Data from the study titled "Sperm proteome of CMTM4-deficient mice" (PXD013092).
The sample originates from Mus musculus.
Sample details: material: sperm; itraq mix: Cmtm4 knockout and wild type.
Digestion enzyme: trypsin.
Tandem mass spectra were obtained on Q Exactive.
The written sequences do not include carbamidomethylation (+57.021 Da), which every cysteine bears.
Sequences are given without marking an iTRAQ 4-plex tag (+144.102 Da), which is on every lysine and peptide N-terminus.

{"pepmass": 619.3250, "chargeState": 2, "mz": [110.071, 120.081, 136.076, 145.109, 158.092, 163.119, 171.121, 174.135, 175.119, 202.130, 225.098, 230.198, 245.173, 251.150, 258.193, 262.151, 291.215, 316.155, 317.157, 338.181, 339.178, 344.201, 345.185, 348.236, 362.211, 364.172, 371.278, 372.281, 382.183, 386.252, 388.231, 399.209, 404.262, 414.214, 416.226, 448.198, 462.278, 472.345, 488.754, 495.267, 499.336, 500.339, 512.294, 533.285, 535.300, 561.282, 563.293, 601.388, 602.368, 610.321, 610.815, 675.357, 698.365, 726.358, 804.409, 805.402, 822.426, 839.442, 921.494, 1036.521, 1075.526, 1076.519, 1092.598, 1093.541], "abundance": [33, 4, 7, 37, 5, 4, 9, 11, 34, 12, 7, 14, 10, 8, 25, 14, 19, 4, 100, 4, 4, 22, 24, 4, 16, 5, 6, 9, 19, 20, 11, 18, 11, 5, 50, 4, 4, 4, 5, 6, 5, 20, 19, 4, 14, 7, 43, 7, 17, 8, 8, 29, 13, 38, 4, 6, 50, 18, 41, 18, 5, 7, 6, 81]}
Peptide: GDVFYLHSR
Posterior probability: 0.99
Alternatives: none
PTMs: only the fixed ones | Calculated mass: 1236.6373 Da | Precursor mass error: -1.5 ppm | Backbone bonds with an ion: 8 of 8 | Termini: one end was not made by the enzyme | Order not fixed by the main ion series: none
Fragment assignments: 110.071 imm H, 120.081 imm F, 136.076 imm Y, 145.109 tag ion, 158.092 y1-NH3, 174.135 a1, 175.119 y1, 202.130 b1, 225.098 int(HS), 251.150 int(LH), 262.151 y2, 317.157 b2, 338.181 y5^2, 382.183 y3-NH3, 388.231 a3, 399.209 y3, 414.214 int(YLH), 416.226 b3, 488.754 b7^2, 495.267 y4-NH3, 512.294 y4, 535.300 a4, 561.282 int(FYLH), 563.293 b4, 610.321 parent-H2O^2, 610.815 parent-NH3^2, 675.357 y5, 698.365 a5, 726.358 b5, 804.409 y6-H2O, 805.402 y6-NH3, 822.426 y6, 839.442 b6, 921.494 y7, 1036.521 y8